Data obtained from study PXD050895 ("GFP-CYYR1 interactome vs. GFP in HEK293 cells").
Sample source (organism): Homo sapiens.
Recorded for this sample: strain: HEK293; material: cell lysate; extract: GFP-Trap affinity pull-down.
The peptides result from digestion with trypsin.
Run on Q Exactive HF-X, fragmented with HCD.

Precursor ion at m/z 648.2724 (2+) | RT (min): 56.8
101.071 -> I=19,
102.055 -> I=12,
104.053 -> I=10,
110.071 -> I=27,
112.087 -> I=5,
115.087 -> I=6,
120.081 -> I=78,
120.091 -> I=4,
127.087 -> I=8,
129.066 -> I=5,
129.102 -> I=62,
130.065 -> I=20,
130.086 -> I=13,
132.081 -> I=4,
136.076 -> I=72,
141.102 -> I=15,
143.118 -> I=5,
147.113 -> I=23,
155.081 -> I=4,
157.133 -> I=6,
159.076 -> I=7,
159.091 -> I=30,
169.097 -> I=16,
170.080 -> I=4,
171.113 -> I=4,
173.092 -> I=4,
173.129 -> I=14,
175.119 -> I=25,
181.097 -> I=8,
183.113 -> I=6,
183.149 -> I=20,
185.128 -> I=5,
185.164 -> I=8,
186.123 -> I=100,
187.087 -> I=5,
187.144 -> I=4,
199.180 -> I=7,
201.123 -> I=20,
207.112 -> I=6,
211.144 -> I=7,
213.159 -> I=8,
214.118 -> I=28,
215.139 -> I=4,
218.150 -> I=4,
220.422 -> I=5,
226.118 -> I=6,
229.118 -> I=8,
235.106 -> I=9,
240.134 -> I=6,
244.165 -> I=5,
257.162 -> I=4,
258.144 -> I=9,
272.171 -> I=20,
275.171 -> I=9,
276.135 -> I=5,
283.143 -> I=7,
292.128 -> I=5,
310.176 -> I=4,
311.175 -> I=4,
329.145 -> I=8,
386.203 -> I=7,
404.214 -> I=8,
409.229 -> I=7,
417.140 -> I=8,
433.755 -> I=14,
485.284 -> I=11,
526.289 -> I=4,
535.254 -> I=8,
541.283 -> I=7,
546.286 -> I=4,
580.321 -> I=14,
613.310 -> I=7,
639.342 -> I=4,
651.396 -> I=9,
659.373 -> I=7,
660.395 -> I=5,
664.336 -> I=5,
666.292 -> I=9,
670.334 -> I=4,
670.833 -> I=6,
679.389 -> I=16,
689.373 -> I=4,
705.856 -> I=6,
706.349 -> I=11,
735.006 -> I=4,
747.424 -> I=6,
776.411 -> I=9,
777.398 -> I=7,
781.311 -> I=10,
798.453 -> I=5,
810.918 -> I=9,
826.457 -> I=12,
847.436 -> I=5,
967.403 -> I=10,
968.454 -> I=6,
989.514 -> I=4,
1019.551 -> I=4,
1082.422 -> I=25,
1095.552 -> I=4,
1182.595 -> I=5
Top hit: NVDWDMMEQK (prob. 99%)
Precursor error: -1.5 ppm
Intensity explained: 35%
Cleavages seen: 8 of 9
Protein match: Protein kinase C iota type (PRKCI, P41743)
Protein positions: 524-533
Protein's organism: Homo sapiens
Neutral mass: 1294.530 Da
Stretches of unproven order: N1-V2
Explained peaks: 147.113 y1, 275.171 y2, 404.214 y3, 535.254 y4, 666.292 y5, 781.311 y6, 967.403 y7, 1082.422 y8, 214.118 b2, 329.145 b3, 129.102 y1-H2O, 130.086 y1-NH3, 257.162 y2-H2O, 258.144 y2-NH3, 386.203 y3-H2O, 186.123 a2, 417.140 internal DWD, 101.071 imm Q, 102.055 imm E, 104.053 imm M, 159.091 imm W